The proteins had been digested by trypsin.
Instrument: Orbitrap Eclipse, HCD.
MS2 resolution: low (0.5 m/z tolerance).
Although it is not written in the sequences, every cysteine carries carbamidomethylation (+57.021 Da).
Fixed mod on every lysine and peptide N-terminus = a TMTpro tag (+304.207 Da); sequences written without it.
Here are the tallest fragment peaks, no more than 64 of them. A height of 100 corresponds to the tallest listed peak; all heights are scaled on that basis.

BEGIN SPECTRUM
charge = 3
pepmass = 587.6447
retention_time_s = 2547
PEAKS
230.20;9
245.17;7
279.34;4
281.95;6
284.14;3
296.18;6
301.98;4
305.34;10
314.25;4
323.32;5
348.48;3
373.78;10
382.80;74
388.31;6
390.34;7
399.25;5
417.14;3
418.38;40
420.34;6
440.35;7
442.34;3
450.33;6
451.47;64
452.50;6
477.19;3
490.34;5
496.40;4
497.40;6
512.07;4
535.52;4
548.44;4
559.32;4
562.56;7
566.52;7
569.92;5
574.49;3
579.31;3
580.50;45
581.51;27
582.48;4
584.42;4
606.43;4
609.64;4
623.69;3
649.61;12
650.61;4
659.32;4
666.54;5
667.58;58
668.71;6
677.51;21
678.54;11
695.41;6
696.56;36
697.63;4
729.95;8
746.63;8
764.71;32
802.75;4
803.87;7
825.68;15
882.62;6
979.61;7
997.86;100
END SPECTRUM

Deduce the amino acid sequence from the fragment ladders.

The precursor ion at m/z 587.6447 carries charge 3+, so its neutral mass is 1759.912 Da.

y series read C-terminus first; origin at water plus a proton (19.018):
y1 451.47: +432.45 = K(+304.21)
y2 580.50: +129.03 = E
y3 667.58: +87.08 = S
y4 764.71: +97.13 = P
Difference between MH+ and the last y ion: 996.21 = an unassigned stretch

b series, N-terminal end first, starting from the mass of a proton (1.007):
b1 418.38: +417.37 = L/I with the terminal +304.21
b3 696.56: +278.18 = a gap, perhaps D + Y, or F + M, or M + M(+15.99)
b4 825.68: +129.12 = E
b5 882.62: +56.94 = G

From b 882.62, y 764.71 and the neutral mass: 114.60 = D

Partial sequence: L[278.18 Da]EGDPSEK. L = Leu or Ile.

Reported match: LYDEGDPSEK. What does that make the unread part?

278.18: YD, 278.090 by calculation
Calculated mass 1759.913 Da; observed 1759.912 Da.

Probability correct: 99%
Peaks accounted for: 382.80 = y4 2+; 451.47 = y1; 667.58 = y3; 580.50 = y2; 418.38 = b1; 696.56 = b3; 764.71 = y4; 825.68 = b4; 649.61 = y3-H2O; 746.63 = y4-H2O; 440.35 = y5 2+; 979.61 = b6-H2O; 882.62 = b5; 452.50 = y1 M+1; 668.71 = y3 M+1; 697.63 = b3 M+1